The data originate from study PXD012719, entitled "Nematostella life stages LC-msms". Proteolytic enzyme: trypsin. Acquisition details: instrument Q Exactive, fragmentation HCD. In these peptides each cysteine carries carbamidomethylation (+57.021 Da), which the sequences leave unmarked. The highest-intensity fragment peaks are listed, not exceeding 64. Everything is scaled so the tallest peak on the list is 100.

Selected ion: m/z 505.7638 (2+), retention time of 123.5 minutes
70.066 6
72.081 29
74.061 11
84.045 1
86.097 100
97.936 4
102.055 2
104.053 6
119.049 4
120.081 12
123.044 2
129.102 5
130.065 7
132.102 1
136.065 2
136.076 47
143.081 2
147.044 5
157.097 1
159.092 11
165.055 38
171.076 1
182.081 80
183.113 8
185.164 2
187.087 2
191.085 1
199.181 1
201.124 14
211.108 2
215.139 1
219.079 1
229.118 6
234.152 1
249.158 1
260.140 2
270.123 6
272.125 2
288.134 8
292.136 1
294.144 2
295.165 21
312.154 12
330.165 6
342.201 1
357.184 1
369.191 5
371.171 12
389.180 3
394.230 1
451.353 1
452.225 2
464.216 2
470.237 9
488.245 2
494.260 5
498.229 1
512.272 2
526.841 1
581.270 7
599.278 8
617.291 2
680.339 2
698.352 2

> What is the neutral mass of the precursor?
(m/z − 1.00728) × 2 = 1009.513 Da.

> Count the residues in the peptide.
8 residues.

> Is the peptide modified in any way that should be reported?
No reportable modification.

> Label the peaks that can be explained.
182.081 [y1+ +Y], 295.165 [y2+ +L], 394.230 [y3+ +V], 229.118 [b2+ +EV], 330.165 [b3+ +T], 617.291 [b5+ +WT], 211.108 [b2-H2O+], 312.154 [b3-H2O+], 498.229 [b4-H2O+], 599.278 [b5-H2O+], 698.352 [b6-H2O+], 102.055 [a1+], 201.124 [a2+], 260.140 [int TW-CO], 270.123 [int TW-H2O], 288.134 [int TW], 371.171 [int TWT-H2O], 389.180 [int TWT], 488.245 [int VTWT], 72.081 [imm V], 74.061 [imm T], 84.045 [imm E-H2O], 86.097 [imm L/I], 136.076 [imm Y], 159.092 [imm W]

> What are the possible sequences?
EVTWTVLY (good)